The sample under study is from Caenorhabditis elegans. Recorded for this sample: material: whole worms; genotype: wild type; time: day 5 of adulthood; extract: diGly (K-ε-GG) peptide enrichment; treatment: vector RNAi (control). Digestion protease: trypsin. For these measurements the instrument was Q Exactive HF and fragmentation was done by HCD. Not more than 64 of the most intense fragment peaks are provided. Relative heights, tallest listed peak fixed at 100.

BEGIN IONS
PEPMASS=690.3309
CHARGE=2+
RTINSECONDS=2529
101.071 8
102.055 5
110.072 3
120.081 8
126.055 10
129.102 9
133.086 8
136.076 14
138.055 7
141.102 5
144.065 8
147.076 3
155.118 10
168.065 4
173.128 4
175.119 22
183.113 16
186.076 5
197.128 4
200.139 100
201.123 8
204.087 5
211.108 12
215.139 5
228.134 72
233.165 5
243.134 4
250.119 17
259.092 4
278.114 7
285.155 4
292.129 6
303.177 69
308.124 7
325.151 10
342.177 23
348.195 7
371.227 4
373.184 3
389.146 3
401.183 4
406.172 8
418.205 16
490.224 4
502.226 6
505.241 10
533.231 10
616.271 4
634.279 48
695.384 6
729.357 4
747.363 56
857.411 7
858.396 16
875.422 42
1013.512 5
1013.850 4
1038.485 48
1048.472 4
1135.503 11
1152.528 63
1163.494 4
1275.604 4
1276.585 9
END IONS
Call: NLNYQLTDDQR
Probability: 0.99
Runners-up: none
Modifications: none; Mass error: -0.3 ppm; Source protein: Intermediate filament protein ifb-1 (ifb-1, Q19289); Protein positions: 368-378; Organism: Caenorhabditis elegans; Neutral mass: 1378.647 Da; Peptide ends: one end was not made by the enzyme; Order not shown by the fragments: N1-L2
Annotated peaks: 200.139 [a2]; 228.134 [b2]; 303.177 [y2]; 1152.528 [y9]; 747.363 [y6]; 634.279 [y5]; 1038.485 [y8]; 875.422 [y7]; 342.177 [b3]; 175.119 [y1]; 250.119 [int NY-CO]; 418.205 [y3]; 858.396 [y7-NH3]; 136.076 [imm. Y]; 211.108 [b2-NH3]; 1135.503 [y9-NH3]; 325.151 [b3-NH3]; 533.231 [y4]; 505.241 [b4]; 406.172 [int NYQ]; 101.071 [imm. Q]; 857.411 [y7-H2O]; 278.114 [int NY]; 292.129 [int YQ]; 215.139 [int LT]; 401.183 [y3-NH3]; 616.271 [b5-NH3]; 197.128 [int LT-H2O]; 729.357 [b6-NH3]